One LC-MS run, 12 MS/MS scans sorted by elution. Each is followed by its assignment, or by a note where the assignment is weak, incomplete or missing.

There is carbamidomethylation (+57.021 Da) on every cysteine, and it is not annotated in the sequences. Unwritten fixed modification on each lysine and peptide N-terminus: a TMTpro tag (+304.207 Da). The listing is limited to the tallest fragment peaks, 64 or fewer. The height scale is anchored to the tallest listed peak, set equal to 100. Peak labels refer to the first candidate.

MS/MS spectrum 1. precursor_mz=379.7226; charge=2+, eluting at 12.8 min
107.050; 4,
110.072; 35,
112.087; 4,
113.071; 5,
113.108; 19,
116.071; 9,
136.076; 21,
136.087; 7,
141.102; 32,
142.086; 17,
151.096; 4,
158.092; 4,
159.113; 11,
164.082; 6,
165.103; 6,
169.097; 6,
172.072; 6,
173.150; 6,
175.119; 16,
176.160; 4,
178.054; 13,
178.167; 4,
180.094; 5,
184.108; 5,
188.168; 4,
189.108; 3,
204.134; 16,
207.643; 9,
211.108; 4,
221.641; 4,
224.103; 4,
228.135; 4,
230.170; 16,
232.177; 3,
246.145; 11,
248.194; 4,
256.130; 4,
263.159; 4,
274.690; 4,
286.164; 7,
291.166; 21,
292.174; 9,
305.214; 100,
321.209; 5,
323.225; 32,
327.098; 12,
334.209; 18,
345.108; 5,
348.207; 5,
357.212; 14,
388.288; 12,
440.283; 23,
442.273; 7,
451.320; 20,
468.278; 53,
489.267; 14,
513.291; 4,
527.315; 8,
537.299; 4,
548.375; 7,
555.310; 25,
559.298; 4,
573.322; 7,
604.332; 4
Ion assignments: -
ID: unassigned

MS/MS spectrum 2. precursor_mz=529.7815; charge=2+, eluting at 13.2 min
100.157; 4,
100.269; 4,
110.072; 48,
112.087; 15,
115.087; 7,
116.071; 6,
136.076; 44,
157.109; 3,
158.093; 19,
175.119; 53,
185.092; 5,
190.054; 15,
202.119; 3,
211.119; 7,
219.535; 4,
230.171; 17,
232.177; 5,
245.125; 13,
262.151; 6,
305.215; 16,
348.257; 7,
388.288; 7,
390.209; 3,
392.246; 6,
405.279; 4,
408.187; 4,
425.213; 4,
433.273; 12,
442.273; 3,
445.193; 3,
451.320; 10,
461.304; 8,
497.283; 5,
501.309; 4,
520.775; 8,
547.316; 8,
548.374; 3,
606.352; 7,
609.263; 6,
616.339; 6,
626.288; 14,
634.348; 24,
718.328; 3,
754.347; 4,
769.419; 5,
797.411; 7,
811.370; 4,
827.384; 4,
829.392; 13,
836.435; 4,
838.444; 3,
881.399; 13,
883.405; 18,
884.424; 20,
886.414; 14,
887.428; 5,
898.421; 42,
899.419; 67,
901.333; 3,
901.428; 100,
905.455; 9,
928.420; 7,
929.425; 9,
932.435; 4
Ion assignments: [(112.09, "imm(R-NH3)"), (136.08, "imm(Y)"), (157.11, "y1-H2O"), (158.09, "y1-NH3"), (175.12, "y1"), (245.13, "y2-NH3"), (262.15, "y2"), (305.22, "tag ion"), (405.28, "a1"), (408.19, "y3-NH3"), (425.21, "y3"), (433.27, "b1"), (520.78, "precursor-H2O++"), (547.32, "b3"), (606.35, "a4"), (609.26, "y6-NH3"), (616.34, "b4-H2O"), (626.29, "y6"), (634.35, "b4"), (769.42, "a5"), (797.41, "b5")]
ID: QGGSYSR
Assignment confidence: medium, 70%
Other contenders: none found

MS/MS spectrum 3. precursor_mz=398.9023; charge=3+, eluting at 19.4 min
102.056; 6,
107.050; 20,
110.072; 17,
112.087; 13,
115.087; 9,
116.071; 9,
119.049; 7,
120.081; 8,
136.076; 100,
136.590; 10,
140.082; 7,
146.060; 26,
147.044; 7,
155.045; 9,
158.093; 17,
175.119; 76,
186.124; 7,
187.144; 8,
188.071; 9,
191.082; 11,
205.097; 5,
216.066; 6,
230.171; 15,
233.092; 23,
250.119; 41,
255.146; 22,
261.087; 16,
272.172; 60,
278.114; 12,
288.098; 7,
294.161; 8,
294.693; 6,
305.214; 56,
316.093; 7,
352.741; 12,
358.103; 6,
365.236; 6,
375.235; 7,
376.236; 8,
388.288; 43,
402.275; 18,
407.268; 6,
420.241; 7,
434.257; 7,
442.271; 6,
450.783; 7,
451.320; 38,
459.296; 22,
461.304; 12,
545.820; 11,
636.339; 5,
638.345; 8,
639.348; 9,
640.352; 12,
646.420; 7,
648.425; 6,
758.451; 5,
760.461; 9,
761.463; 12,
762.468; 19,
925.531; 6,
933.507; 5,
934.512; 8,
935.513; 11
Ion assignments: -
ID: no peptide assigned

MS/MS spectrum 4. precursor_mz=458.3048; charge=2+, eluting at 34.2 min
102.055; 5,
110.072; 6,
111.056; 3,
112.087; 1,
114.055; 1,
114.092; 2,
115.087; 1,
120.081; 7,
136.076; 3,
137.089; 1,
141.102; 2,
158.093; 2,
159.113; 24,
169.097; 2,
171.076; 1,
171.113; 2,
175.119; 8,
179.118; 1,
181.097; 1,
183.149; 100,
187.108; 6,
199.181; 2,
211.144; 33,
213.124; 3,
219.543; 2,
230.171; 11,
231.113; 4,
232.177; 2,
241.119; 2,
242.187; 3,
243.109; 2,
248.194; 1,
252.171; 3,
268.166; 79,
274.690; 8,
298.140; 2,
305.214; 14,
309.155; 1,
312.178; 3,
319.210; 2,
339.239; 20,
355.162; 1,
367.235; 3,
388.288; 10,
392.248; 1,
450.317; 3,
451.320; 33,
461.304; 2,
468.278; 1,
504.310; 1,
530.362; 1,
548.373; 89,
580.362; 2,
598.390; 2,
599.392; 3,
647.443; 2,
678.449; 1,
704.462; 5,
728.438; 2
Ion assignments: -
ID: not identified

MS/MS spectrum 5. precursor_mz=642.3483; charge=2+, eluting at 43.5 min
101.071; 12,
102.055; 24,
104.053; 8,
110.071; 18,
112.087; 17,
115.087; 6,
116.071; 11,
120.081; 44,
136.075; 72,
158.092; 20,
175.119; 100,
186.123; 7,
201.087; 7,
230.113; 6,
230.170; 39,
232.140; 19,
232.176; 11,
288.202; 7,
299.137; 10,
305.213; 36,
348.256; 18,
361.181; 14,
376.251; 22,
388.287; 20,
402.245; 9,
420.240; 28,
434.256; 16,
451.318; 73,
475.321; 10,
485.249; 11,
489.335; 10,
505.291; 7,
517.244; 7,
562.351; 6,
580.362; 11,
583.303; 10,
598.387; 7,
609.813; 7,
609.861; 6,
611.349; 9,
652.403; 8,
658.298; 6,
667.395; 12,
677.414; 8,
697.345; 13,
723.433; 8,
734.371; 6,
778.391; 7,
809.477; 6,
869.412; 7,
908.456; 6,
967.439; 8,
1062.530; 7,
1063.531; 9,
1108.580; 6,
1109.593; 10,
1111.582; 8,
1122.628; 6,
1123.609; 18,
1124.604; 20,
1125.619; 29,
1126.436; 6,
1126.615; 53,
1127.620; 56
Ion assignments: [(102.06, "imm(E)"), (112.09, "imm(R-NH3)"), (136.08, "imm(Y)"), (158.09, "y1-NH3"), (175.12, "y1"), (305.21, "tag ion"), (348.26, "a1"), (361.18, "y3"), (376.25, "b1"), (489.34, "b2"), (652.40, "b3"), (723.43, "b4"), (908.46, "y8"), (1109.59, "b8")]
ID: ALYAAEADR
Assignment confidence: medium, 70%
Other contenders: none found

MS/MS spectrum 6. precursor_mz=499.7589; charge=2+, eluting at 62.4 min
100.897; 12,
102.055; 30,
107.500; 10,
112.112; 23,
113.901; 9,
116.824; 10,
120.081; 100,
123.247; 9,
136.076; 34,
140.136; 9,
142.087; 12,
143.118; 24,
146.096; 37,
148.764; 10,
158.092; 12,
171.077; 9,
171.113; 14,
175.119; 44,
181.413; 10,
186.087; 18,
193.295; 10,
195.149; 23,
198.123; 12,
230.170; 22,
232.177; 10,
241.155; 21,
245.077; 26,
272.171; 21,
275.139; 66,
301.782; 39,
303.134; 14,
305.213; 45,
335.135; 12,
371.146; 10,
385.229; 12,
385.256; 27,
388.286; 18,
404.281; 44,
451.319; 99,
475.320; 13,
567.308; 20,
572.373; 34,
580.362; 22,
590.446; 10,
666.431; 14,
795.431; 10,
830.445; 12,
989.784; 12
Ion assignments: -
ID: no confident match

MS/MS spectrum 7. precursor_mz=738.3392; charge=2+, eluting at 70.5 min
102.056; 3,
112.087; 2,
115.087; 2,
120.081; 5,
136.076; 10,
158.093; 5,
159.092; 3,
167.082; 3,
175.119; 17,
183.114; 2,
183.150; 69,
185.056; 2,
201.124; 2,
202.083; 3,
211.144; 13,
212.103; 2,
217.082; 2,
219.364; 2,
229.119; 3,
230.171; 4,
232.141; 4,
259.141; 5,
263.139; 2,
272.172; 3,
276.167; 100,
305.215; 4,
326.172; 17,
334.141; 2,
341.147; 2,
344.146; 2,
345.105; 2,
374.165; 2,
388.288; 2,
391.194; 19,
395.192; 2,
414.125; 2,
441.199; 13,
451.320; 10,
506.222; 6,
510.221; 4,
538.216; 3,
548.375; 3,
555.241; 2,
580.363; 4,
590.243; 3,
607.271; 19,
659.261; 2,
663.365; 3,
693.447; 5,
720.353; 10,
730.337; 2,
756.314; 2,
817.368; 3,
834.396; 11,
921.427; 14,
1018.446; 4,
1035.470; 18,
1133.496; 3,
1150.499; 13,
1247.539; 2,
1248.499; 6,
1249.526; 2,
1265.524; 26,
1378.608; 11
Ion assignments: -
ID: no reliable match

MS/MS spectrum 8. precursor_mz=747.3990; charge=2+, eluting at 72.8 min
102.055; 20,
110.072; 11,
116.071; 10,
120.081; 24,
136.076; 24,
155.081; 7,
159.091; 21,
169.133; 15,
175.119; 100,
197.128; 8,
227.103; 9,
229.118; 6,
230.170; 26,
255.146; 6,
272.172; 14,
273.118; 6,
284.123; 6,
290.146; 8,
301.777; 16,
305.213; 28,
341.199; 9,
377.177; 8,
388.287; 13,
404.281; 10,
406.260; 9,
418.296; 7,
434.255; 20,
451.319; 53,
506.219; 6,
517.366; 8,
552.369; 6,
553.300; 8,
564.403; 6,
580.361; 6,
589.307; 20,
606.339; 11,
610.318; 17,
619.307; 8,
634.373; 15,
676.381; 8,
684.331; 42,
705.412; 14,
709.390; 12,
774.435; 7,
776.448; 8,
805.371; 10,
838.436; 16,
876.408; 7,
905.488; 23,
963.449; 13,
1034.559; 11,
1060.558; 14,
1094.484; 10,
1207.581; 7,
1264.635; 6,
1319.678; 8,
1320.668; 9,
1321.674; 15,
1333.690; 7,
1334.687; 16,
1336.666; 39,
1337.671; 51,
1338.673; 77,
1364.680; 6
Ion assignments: [(102.06, "imm(E)"), (159.09, "imm(W)"), (175.12, "y1"), (273.12, "y2-NH3"), (290.15, "y2"), (305.21, "tag ion"), (406.26, "a1"), (434.26, "b1"), (589.31, "y4"), (606.34, "b3"), (705.41, "b4"), (776.45, "b5"), (905.49, "b6"), (1319.68, "b9")]
ID: ETAVAEWIDR
Assignment confidence: fairly high, 90%
Other contenders: none found
Mass error: -0.8 ppm; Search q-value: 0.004; Order not shown by the fragments: T2-A3, W7-I8
Probably co-isolated: TM[+15.9949]GVEPVIMSAGELESDR [z=3] - y3 377.18, y4 506.22, b2 553.30, b3 610.32, y5 619.31, b4 709.39, y7 805.37, y8 876.41, y10 1094.48

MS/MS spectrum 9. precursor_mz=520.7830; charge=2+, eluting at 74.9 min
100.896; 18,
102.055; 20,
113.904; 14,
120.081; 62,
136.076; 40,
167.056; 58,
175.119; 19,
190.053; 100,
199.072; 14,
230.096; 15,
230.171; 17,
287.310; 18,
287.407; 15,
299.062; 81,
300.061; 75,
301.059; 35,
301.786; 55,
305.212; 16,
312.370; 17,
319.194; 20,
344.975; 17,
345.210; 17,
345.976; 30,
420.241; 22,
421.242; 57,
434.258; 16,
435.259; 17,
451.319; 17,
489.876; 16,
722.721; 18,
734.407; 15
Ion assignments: -
ID: unidentified

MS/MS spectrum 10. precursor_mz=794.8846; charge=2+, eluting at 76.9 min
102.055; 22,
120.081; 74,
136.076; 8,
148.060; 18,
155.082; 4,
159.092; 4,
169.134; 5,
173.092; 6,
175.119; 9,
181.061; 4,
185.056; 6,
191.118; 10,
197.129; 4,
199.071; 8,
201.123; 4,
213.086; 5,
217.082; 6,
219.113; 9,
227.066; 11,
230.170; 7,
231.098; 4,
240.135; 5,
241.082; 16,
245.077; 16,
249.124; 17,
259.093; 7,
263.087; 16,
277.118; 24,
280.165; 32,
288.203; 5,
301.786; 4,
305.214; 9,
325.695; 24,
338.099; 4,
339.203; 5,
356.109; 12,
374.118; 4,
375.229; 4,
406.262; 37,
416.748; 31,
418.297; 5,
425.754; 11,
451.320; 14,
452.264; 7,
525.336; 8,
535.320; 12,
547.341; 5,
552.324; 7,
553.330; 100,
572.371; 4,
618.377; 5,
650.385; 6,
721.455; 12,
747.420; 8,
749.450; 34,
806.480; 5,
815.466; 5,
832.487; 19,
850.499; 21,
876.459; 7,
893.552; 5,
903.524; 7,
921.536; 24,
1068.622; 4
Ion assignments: [(102.06, "imm(E)"), (120.08, "imm(F)"), (148.06, "y1"), (155.08, "int TA-H2O"), (169.13, "int PV-CO"), (173.09, "int TA"), (191.12, "int AF-CO"), (197.13, "int PV"), (201.12, "int VT"), (219.11, "int AF"), (231.10, "int EE-CO"), (241.08, "int EE-H2O"), (245.08, "y2-H2O"), (249.12, "int FE-CO"), (259.09, "int EE"), (263.09, "y2"), (277.12, "int FE"), (305.21, "tag ion"), (374.12, "y3-H2O"), (406.26, "b1"), (525.34, "a2"), (535.32, "b2-H2O"), (553.33, "b2"), (650.39, "b3"), (721.46, "a4"), (749.45, "b4"), (832.49, "b5-H2O"), (850.50, "b5"), (903.52, "b6-H2O"), (921.54, "b6")]
ID: TFPVTAFEEDE
Assignment confidence: fairly high, 90%
Other contenders: none found
Mass error: -5.2 ppm; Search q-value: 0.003; Order not shown by the fragments: F7-E9

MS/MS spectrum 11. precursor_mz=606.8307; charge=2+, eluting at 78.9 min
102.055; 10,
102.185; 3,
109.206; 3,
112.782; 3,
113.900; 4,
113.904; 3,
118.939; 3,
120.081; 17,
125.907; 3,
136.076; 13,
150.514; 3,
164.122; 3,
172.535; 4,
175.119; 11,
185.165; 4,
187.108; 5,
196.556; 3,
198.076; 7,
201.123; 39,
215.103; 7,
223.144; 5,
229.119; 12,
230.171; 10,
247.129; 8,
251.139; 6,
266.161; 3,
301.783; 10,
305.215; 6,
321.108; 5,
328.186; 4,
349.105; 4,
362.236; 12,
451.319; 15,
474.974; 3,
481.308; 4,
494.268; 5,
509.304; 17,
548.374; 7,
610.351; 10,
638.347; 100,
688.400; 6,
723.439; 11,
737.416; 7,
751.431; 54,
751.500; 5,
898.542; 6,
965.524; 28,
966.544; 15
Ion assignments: -
ID: no confident match

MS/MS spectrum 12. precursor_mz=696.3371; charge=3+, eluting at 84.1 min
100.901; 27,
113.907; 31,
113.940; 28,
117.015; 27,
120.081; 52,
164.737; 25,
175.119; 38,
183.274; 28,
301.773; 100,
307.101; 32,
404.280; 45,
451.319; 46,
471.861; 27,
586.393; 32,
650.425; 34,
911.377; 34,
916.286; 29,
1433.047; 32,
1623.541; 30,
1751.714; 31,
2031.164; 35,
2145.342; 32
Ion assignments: -
ID: unidentified

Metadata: Species sampled: Arabidopsis thaliana. Recorded for this sample: material: seedlings; medium: MS solid medium. The peptides come from proteins digested with trypsin. How were the spectra acquired? On Q Exactive HF, using HCD.